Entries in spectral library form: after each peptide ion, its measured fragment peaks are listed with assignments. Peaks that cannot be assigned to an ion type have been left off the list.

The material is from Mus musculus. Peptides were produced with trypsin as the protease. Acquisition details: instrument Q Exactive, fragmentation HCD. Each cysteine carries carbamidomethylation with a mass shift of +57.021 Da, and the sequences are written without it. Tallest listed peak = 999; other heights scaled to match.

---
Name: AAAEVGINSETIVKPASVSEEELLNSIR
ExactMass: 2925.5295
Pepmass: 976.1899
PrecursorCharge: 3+
ions:
- [201.09, 189, "internal AE"]
- [214.12, 183, "b3"]
- [215.14, 29, "internal TI"]
- [272.12, 34, "internal AAE"]
- [315.17, 63, "a4"]
- [343.16, 293, "b4"]
- [371.19, 45, "internal AAEV"]
- [414.24, 53, "y7-NH3(2+)"]
- [442.23, 34, "b5"]
- [481.24, 41, "b6-H2O"]
- [489.28, 49, "y4"]
- [499.25, 69, "b6"]
- [602.36, 58, "y5"]
- [715.46, 47, "y6"]
- [772.39, 67, "y14(2+)"]
- [836.45, 168, "y15(2+)"]
- [1102.59, 70, "y9"]
- [1158.11, 366, "y21(2+)"]
- [1189.61, 212, "y10"]
- [1214.65, 140, "y22(2+)"]
- [1243.18, 500, "y23(2+)"]
- [1292.70, 217, "y24(2+)"]
- [1357.71, 69, "y12-H2O"]
- [1358.69, 64, "y12-NH3"]
- [1392.75, 58, "y26(2+)"]
- [1393.24, 115, "y26(2+)+i"]
- [1543.80, 999, "y14"]
- [1671.92, 184, "y15"]
- [1770.94, 70, "y16"]
Reliability: 99%

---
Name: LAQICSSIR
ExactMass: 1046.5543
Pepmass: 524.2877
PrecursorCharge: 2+
ions:
- [84.05, 269, "imm. Q-NH3"]
- [86.10, 999, "imm. L/I"]
- [101.07, 555, "imm. Q"]
- [112.09, 35, "imm. R-NH3"]
- [133.04, 81, "imm. C(cam)"]
- [157.13, 334, "a2"]
- [158.09, 27, "y1-NH3"]
- [173.13, 470, "internal SI-CO"]
- [175.12, 263, "y1"]
- [185.13, 287, "b2"]
- [200.10, 108, "internal AQ"]
- [201.12, 302, "internal SI"]
- [214.16, 70, "internal QI-CO"]
- [242.15, 36, "internal QI"]
- [288.20, 30, "y2"]
- [311.65, 74, "y5(2+)"]
- [313.19, 211, "b3"]
- [375.24, 36, "y3"]
- [423.22, 342, "y7-H2O(2+)"]
- [462.27, 227, "y4"]
- [622.30, 589, "y5"]
- [735.38, 559, "y6"]
- [846.42, 101, "y7-NH3"]
- [863.44, 229, "y7"]
- [934.47, 97, "y8"]
Reliability: 99%